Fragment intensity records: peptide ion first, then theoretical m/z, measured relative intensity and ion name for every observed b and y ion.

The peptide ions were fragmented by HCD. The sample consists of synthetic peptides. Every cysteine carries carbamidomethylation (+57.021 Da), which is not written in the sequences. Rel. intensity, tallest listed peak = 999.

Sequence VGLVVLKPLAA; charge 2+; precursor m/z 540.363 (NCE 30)
157.097: 140 = b2, 161.092: 120 = y2,
270.181: 999 = b3, 356.242: 30 = y7++,
369.250: 450 = b4, 371.229: 719 = y4,
468.318: 120 = b5, 499.324: 380 = y5,
581.402: 50 = b6, 612.408: 549 = y6,
711.476: 889 = y7, 810.545: 410 = y8,
919.634: 70 = b9, 923.629: 20 = y9,
980.650: 130 = y10

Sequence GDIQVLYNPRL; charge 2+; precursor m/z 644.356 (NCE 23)
286.140: 230 = b3, 288.203: 20 = y2,
385.256: 390 = y3, 414.198: 270 = b4,
499.299: 460 = y4, 501.790: 150 = y8++,
513.267: 490 = b5, 558.332: 70 = y9++,
626.351: 260 = b6, 662.362: 799 = y5,
775.446: 999 = y6, 789.414: 110 = b7,
874.515: 569 = y7, 903.457: 50 = b8,
1002.573: 140 = y8

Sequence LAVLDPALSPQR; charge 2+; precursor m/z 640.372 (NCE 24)
175.119: 20 = y1, 185.128: 210 = b2,
284.197: 400 = b3, 384.722: 110 = y7++,
397.281: 120 = b4, 400.230: 90 = y3,
442.235: 30 = y8++, 487.262: 150 = y4,
498.777: 20 = y9++, 512.308: 300 = b5,
548.311: 120 = y10++, 583.830: 30 = y11++,
600.346: 40 = y5, 609.361: 10 = b6,
671.383: 30 = y6, 680.398: 30 = b7,
768.436: 999 = y7, 793.482: 50 = b8,
880.514: 20 = b9, 883.463: 430 = y8,
996.547: 280 = y9, 1095.616: 60 = y10

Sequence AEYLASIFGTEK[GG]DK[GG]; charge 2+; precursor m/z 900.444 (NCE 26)
201.087: 100 = b2, 261.156: 130 = y1,
364.150: 420 = b3, 376.183: 140 = y2,
477.234: 210 = b4, 548.271: 210 = b5,
618.321: 190 = y3, 635.304: 170 = b6,
662.331: 30 = y10++, 718.873: 60 = y11++,
747.363: 100 = y4, 748.388: 60 = b7,
800.404: 80 = y12++, 848.411: 130 = y5,
895.456: 70 = b8, 905.432: 569 = y6,
952.477: 30 = b9, 1052.501: 999 = y7,
1053.525: 290 = b10, 1165.585: 250 = y8,
1252.617: 529 = y9, 1323.654: 400 = y10,
1424.706: 30 = b12, 1436.738: 60 = y11,
1539.733: 40 = b13

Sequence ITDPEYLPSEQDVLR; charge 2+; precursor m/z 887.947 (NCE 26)
175.119: 20 = y1, 215.139: 30 = b2,
288.203: 20 = y2, 330.166: 40 = b3,
387.271: 20 = y3, 427.219: 10 = b4,
472.246: 30 = y8++, 556.261: 30 = b5,
630.357: 30 = y5, 719.325: 170 = b6,
723.367: 250 = y12++, 759.400: 20 = y6,
780.881: 10 = y13++, 832.409: 180 = b7,
846.432: 40 = y7, 943.484: 999 = y8,
1056.568: 220 = y9, 1219.632: 90 = y10,
1348.674: 20 = y11, 1445.727: 100 = y12,
1560.754: 20 = y13

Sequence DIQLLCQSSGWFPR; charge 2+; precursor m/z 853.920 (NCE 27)
175.119: 50 = y1, 229.118: 240 = b2,
272.172: 470 = y2, 357.177: 809 = b3,
419.240: 380 = y3, 470.261: 569 = b4,
562.751: 50 = y9++, 583.345: 190 = b5,
605.319: 70 = y4, 619.293: 20 = y10++,
662.341: 160 = y5, 675.835: 20 = y11++,
743.376: 60 = b6, 749.373: 170 = y6,
836.405: 310 = y7, 871.434: 30 = b7,
958.466: 30 = b8, 964.464: 300 = y8,
1124.494: 999 = y9, 1237.578: 549 = y10,
1288.599: 30 = b11, 1350.662: 310 = y11,
1435.667: 20 = b12, 1478.721: 40 = y12

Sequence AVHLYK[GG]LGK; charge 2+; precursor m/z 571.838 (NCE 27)
147.113: 30 = y1, 171.113: 20 = b2,
204.134: 70 = y2, 308.172: 260 = b3,
317.218: 50 = y3, 421.256: 110 = b4,
486.785: 999 = y7++, 536.319: 60 = y8++,
559.356: 70 = y4, 584.319: 40 = b5,
722.420: 280 = y5, 826.457: 50 = b6,
835.504: 290 = y6, 939.541: 60 = b7,
972.562: 120 = y7, 996.562: 40 = b8

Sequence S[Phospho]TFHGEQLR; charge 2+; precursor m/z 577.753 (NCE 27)
175.119: 130 = y1, 269.053: 20 = b2,
288.203: 40 = y2, 370.196: 999 = y6++,
416.122: 20 = b3, 416.262: 100 = y3,
443.730: 280 = y7++, 494.254: 190 = y8++,
545.304: 110 = y4, 553.181: 90 = b4,
602.326: 799 = y5, 739.245: 30 = b6,
739.385: 709 = y6, 867.303: 10 = b7,
886.453: 60 = y7, 980.387: 20 = b8